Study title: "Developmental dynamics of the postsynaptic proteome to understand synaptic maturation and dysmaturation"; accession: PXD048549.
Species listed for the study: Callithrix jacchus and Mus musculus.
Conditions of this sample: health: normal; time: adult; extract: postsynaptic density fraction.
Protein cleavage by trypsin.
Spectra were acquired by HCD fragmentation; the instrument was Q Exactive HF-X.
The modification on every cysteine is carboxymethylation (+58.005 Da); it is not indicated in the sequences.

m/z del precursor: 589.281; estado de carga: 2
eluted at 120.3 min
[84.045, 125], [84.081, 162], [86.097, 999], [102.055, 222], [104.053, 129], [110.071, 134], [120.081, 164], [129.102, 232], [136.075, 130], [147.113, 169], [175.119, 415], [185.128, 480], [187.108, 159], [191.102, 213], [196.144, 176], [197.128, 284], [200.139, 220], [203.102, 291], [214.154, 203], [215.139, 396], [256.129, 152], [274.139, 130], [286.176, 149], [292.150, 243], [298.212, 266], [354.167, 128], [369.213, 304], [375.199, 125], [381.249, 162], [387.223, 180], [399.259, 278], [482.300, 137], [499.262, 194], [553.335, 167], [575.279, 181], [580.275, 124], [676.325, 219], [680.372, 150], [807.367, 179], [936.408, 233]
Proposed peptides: {"QLEMTAEAER": "high"}
Matched intensity: 36%
Backbone bonds with an ion: 6 of 9
From protein: Plectin (PLEC, A0A5F4WBT7)
Protein positions: 2380-2389
Organism: Callithrix jacchus
Peak labels:
mz,ion
84.045,immonium E-H2O
86.097,immonium L/I
102.055,immonium E
104.053,immonium M
175.119,y1
214.154,a2
354.167,b3-NH3
375.199,y3
575.279,y5
580.275,prec-H2O²⁺
676.325,y6
807.367,y7
936.408,y8